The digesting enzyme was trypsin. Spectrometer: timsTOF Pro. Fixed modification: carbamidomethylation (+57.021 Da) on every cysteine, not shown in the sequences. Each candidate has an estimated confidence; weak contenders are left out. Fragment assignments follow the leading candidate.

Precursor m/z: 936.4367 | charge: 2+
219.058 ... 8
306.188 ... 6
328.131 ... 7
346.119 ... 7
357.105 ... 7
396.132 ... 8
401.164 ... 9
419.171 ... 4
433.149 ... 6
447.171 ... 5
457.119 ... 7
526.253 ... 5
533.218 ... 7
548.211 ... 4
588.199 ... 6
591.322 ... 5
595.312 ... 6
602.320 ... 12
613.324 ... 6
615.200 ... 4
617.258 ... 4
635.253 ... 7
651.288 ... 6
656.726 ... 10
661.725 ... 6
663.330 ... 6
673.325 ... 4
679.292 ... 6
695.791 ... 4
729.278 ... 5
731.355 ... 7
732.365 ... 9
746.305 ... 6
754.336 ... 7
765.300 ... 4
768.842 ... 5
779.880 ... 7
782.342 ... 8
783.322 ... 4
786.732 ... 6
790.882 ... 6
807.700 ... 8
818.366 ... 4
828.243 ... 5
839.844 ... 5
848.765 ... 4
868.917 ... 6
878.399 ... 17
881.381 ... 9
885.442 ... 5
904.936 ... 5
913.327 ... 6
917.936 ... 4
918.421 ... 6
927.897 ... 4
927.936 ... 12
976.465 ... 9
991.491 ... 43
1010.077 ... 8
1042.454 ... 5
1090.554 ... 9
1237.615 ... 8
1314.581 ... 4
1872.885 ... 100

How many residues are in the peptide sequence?
It has 16 residues.

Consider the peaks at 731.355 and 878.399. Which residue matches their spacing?
Taking the difference yields 147.044, in agreement with methionine (M) with oxidation, residue mass 147.035.

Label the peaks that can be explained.
602.32 [y5] | 731.36 [y6 +E] | 878.40 [y7 +M(+15.99)] | 991.49 [y8 +L] | 1090.55 [y9 +V] | 1237.62 [y10 +F] | 419.17 [b4] | 548.21 [b5 +E] | 635.25 [b6 +S] | 881.38 [b8 +FV] | 401.16 [b4-H2O] | 976.47 [b9-H2O] | 927.94 [parent-NH3++] | 346.12 [internal-SEE] | 447.17 [internal-TSEE]

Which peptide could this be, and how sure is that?
TTSEESFVLM(+15.99)ENNINK [99%]